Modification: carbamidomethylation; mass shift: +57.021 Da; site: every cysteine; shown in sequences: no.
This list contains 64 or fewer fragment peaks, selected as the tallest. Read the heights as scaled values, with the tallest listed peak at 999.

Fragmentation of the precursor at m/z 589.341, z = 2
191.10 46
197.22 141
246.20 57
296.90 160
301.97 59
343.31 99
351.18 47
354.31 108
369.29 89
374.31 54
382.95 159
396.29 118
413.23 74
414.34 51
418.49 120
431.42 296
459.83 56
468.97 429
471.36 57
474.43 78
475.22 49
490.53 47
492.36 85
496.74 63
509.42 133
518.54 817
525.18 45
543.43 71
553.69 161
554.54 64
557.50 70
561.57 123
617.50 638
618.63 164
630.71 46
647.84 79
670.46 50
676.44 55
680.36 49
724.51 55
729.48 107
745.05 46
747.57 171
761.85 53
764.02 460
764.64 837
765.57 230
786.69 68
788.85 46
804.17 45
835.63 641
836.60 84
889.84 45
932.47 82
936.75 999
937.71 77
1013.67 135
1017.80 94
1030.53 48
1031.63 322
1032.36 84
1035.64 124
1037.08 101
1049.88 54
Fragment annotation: {"246.20": "y2", "343.31": "b4", "374.31": "y3", "382.95": "y6++", "396.29": "b5-H2O", "418.49": "y7++", "431.42": "y4", "468.97": "y8++", "518.54": "y9++", "543.43": "b6-H2O", "561.57": "b6", "617.50": "y5", "618.63": "y5 isotope", "729.48": "b7-H2O", "747.57": "b7", "764.64": "y6", "765.57": "y6 isotope", "835.63": "y7", "836.60": "y7 isotope", "932.47": "b9", "936.75": "y8", "937.71": "y8 isotope", "1013.67": "b10-H2O", "1017.80": "y9-H2O", "1031.63": "b10", "1035.64": "y9"}
ID: AAVTAFWGKVK - firm
Share of listed intensity explained: 70%
Bond coverage: 9 of 10
Protein: Hemoglobin subunit beta (HBB, P02070)
Taxon: Bos taurus
Residues the ladder does not order: none

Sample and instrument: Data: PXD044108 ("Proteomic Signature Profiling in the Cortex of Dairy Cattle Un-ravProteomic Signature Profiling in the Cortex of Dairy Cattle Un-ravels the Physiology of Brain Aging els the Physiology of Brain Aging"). Species of origin: Bos taurus. Experimental condition: material: brain cortex; health: healthy; treatment: aged (16-24 years). Proteolysis was carried out with trypsin. The spectra come from LTQ Orbitrap, and fragmentation was by CID. Low-resolution MS/MS; allow 0.5 m/z on fragment masses.